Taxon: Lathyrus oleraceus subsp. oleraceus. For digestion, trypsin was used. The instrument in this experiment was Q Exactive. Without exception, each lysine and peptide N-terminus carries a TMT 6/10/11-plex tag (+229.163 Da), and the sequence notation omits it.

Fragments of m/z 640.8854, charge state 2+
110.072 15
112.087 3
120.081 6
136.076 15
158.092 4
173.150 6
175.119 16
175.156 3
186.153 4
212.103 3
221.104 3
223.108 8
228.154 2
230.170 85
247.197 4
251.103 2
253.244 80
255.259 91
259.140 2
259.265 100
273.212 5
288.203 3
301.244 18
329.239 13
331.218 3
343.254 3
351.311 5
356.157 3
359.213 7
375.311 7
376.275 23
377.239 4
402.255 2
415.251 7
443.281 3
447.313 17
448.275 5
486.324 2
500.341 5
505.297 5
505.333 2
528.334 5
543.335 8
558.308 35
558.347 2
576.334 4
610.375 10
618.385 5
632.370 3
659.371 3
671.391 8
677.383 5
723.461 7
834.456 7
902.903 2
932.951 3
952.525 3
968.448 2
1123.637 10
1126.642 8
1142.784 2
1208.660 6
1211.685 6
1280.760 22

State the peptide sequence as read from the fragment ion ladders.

Precursor record: m/z 640.8854 | charge 2+ | neutral mass 1279.756 Da.

y ions in order from the C-terminus, measured from water plus a proton (19.018):
y1 376.275: +357.257 = K(+229.16)
y2 447.313: +71.038 = A
y3 610.375: +163.062 = Y
y4 723.461: +113.086 = L/I
y6 952.525: +229.064 = a mass that would fit D + N
Difference between MH+ and the last y ion: 328.24 = V with the terminal +229.16

In the b series, reading runs from the N-terminus and begins at a proton (1.007):
b1 329.239: +328.232 = V with the terminal +229.16
b2 443.281: +114.042 = N
b3 558.308: +115.027 = D
b4 671.391: +113.083 = L/I
b5 834.456: +163.065 = Y
From the last b ion up to MH+ less water: 428.30 = a mass that would fit A + K(+229.16)

For the matched peptide, VNDIYAK, the calculated mass is 1279.754 Da. The steps do not tell L from I, so the letters chosen there are not shown by the ladders.

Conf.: secure
Fragment ions: 376.275 (y1) | 447.313 (y2) | 610.375 (y3) | 723.461 (y4) | 952.525 (y6) | 329.239 (b1) | 443.281 (b2) | 558.308 (b3) | 671.391 (b4) | 834.456 (b5) | 301.244 (a1) | 632.370 (prec-NH3 2+) | 1280.760 (prec) | 136.076 (immonium Y) | 230.170 (cleaved tag)